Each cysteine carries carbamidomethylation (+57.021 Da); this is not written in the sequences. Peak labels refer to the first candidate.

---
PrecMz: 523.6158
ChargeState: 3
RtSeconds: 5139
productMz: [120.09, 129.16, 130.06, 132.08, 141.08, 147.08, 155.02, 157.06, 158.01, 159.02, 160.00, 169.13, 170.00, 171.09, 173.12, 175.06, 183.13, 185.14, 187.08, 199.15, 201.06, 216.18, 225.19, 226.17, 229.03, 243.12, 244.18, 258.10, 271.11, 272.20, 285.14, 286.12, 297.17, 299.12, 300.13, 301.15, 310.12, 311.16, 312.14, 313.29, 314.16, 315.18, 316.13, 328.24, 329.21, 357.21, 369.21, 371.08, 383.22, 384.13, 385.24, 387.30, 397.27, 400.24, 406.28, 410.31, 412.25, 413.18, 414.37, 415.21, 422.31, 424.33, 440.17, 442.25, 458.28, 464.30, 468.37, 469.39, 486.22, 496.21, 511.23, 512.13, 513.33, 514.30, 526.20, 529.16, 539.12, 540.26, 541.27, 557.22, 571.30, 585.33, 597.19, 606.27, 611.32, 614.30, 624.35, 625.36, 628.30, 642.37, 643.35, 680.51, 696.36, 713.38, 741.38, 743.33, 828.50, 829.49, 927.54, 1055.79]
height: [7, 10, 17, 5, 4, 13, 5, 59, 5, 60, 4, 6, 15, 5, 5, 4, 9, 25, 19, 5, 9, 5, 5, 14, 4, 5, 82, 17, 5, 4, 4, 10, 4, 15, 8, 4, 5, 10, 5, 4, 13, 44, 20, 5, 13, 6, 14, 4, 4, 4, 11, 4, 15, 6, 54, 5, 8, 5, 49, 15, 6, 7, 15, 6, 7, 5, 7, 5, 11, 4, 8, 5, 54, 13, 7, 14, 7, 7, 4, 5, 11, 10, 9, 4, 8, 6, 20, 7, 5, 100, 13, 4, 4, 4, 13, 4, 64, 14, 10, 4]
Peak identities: 147.08 y1+, 244.18 y2+, 315.18 y3+, 414.37 y4+, 513.33 y5+, 642.37 y6+, 828.50 y7+, 185.14 b2+, 314.16 b3+, 385.24 b4+, 571.30 b6+, 741.38 b8+, 129.16 y1-H2O+, 130.06 y1-NH3+, 226.17 y2-H2O+, 397.27 y4-NH3+, 157.06 a2+, 486.22 a5+, 286.12 a3+ or b6++, 624.35 y6-H2O+ or b7-H2O+, 927.54 y8+ or b9+, 159.02 imm. W, 415.21 y4+ M+1, 643.35 y6+ M+1, 829.49 y7+ M+1
Match: ALEAEGAVWEVVAPK (99%)
Modifications: none | Explained intensity: 57% | Bonds covered: 11 of 14 | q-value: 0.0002 | Neutral mass: 1567.826 Da | Order not fixed by the main ion series: A1-L2, E5-G6, A7-V8

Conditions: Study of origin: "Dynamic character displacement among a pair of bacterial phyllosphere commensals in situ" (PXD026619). Organisms in this study: Rhizobium sp. Leaf68 and Sphingomonas sp. Leaf257. The digest was prepared with trypsin. Spectra were recorded on Orbitrap Fusion using HCD fragmentation. MS2 resolution: low (0.5 m/z tolerance).